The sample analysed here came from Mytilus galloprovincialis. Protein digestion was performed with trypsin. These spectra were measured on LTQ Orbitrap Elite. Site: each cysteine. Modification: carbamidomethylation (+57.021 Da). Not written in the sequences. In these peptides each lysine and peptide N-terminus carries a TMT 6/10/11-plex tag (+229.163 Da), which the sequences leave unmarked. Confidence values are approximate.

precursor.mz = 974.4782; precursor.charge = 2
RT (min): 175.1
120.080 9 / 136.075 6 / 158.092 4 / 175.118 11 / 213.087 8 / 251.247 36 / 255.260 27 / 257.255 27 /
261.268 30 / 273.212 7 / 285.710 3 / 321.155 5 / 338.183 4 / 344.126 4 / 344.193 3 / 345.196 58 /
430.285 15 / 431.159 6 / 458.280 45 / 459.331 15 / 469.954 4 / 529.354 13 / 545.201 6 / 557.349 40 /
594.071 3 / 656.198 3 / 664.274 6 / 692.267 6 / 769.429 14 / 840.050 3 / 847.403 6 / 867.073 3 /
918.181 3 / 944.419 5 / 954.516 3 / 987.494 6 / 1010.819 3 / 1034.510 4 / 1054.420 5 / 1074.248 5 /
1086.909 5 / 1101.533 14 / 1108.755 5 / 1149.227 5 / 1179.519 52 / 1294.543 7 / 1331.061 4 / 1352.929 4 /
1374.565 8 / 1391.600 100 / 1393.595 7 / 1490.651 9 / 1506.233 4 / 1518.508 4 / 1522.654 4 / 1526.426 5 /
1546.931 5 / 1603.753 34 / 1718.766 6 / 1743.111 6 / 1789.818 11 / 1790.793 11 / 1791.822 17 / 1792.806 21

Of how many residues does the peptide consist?
Residue count: 14.

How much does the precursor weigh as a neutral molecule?
Neutral mass: 1946.942 Da; formula: (m/z − 1.00728) × 2.

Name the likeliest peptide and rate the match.
DLVPDMSNFYAQYR
How sure: 0.99

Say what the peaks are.
* 1391.600 = y11
* 345.196 = b1
* 1179.519 = y9
* 458.280 = b2
* 557.349 = b3
* 1603.753 = y13
* 430.285 = a2
* 769.429 = b5
* 1101.533 = b8
* 529.354 = a3
* 175.118 = y1
* 1490.651 = y12
* 120.080 = Imm-F
* 1374.565 = y11-NH3
* 213.087 = int. PD
* 1294.543 = y10
* 692.267 = int. PDMSNF
* 987.494 = b7
* 847.403 = y6
* 136.075 = Imm-Y
* 431.159 = int. PDMS
* 545.201 = int. PDMSN
* 944.419 = y7-NH3
* 321.155 = y2-NH3
* 338.183 = y2
* 158.092 = y1-NH3
* 344.126 = int. PDM